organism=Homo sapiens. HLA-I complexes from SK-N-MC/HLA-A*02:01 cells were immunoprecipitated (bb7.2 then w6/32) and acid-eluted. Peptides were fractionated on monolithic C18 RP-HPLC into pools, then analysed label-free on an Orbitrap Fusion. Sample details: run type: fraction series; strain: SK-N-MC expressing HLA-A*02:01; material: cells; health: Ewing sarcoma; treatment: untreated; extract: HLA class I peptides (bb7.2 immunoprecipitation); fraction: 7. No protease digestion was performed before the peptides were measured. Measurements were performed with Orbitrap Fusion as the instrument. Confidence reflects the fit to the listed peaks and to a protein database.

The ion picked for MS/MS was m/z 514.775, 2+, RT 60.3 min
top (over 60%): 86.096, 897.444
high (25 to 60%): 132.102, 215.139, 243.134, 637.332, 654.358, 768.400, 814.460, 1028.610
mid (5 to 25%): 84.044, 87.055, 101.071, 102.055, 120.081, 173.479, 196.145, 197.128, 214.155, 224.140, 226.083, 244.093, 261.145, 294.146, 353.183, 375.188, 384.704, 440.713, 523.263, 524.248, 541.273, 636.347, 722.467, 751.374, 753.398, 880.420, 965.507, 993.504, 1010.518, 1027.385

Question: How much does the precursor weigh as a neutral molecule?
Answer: Neutral mass: 1027.535 Da; formula: (m/z − 1.00728) × 2.

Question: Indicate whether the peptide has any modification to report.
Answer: None.

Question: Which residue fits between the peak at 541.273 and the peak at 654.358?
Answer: The match is leucine or isoleucine (L/I): gap 113.085, residue mass 113.084.

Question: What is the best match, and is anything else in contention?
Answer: QLQGNINEL (confidence 0.99)

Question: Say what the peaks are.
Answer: y1 +L (132.102) | y2 +E (261.145) | y3 +N (375.188) | b5 (541.273) | b6 +I (654.358) | b7 +N (768.400) | b8 +E (897.444) | y2-H2O (243.134) | b2-H2O (224.140) | b3-NH3 (353.183) | b5-H2O (523.263) | b5-NH3 (524.248) | b6-H2O (636.347) | b6-NH3 (637.332) | b7-NH3 (751.374) | b8-NH3 (880.420) | a1 (101.071) | a2 (214.155) | internal NE-H2O (226.083) | internal NE (244.093) | imm(E-H2O) (84.044) | imm(L/I) (86.096) | imm(N) (87.055) | imm(E) (102.055)

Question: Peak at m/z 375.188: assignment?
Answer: For m/z 375.188, the assignment is y3: the last 3 residues (NEL), charge 1+.

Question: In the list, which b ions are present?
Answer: b5, b6, b7 and b8.